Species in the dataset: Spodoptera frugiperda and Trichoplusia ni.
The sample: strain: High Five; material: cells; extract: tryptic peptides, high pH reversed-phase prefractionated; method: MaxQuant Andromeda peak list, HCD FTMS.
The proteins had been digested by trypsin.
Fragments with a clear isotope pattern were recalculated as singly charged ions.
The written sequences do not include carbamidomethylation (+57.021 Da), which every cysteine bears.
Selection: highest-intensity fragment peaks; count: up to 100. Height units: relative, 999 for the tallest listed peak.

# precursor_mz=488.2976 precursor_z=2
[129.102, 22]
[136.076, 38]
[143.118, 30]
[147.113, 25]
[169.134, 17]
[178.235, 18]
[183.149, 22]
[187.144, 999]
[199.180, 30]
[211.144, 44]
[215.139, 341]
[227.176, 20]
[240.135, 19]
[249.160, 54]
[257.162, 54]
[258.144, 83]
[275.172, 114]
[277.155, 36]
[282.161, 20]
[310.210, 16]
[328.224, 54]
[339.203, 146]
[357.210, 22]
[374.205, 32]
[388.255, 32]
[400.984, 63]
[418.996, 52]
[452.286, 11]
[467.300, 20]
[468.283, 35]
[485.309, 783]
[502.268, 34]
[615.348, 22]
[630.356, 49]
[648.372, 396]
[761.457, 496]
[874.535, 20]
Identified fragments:
  147.113 y1
  275.172 y2
  388.255 y3
  485.309 y4
  648.372 y5
  761.457 y6
  874.535 y7
  215.139 b2
  328.224 b3
  129.102 y1-H2O
  257.162 y2-H2O
  258.144 y2-NH3
  467.300 y4-H2O
  468.283 y4-NH3
  310.210 b3-H2O
  187.144 a2
  183.149 int PL-CO
  199.180 int LL-CO
  211.144 int PL
  227.176 int LL
  249.160 int LY-CO
  277.155 int LY
  339.203 int PLQ
  374.205 int LYP
  502.268 int YPLQ
  136.076 imm. Y
Peptide candidates: {"TLLYPLQK": 0.99}
Formula: C47H78N10O12
Monoisotopic mass: 974.5801 Da
Precursor mass error: +0.6 ppm
Explained intensity: 92%
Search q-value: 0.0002
Protein match: Uncharacterized protein LOC113496305 (LOC113496305, A0A7E5VSC8)
Residues: 389-396
Observed mass: 974.581 Da